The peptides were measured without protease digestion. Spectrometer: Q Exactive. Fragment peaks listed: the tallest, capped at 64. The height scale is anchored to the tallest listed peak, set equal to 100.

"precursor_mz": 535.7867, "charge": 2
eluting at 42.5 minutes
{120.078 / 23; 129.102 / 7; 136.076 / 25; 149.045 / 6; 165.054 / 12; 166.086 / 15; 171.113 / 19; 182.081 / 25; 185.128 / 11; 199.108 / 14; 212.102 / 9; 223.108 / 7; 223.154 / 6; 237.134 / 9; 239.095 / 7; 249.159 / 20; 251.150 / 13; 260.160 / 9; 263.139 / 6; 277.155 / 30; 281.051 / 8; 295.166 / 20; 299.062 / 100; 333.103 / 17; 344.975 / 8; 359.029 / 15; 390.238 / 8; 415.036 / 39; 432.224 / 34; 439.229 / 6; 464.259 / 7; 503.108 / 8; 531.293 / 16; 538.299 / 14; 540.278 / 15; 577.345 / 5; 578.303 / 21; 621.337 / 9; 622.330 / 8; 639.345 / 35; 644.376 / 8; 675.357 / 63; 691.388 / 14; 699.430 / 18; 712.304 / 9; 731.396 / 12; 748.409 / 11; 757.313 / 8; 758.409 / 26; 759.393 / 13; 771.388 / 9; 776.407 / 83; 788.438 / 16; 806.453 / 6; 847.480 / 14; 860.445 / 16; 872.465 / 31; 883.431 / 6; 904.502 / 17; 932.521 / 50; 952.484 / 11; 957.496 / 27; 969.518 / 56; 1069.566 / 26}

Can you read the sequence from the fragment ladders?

The precursor sits at m/z 535.7867 with charge 2+, so the neutral mass is 1069.559 Da.

y series | from C-terminus | start H2O + H+ (19.018):
y1 182.081: +163.063 = Y
y2 295.166: +113.085 = L/I
y3 432.224: +137.058 = H
y4 531.293: +99.069 = V
y5 644.376: +113.083 = L/I
y7 872.465: +228.089 = a mass that would fit M + P, or N + N
y8 969.518: +97.053 = P
From the last y ion up to MH+: 101.05 = T

b ions read from the N-terminal end; the starting point is a proton (1.007):
b2 199.108: +198.101 = a mass that would fit P + T
b? 540.278: +341.170 = an open gap
b? 639.345: +99.067 = V
b? 776.407: +137.062 = H
(MH+ - H2O) less the final b ion: 276.15 = a mass that would fit L/I + Y

Reading, N- to C-terminus: TP(228.089 Da)LVHLY (unresolved stretches are given as masses). Any L could be I.

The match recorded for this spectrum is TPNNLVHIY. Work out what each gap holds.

- NN: calculated 228.086, observed 228.089
Its calculated mass is 1069.556 Da, and the precursor gives 1069.559.

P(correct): 99%
What each peak is:
  182.081 y1
  295.166 y2
  432.224 y3
  531.293 y4
  644.376 y5
  872.465 y7
  969.518 y8
  199.108 b2
  540.278 b5
  639.345 b6
  776.407 b7
  277.155 y2-H2O
  952.484 y8-NH3
  621.337 b6-H2O
  171.113 a2
  748.409 a7
  439.229 internal-PNNL
  464.259 internal-NLVH
  538.299 internal-PNNLV
  675.357 internal-PNNLVH
  136.076 Imm-Y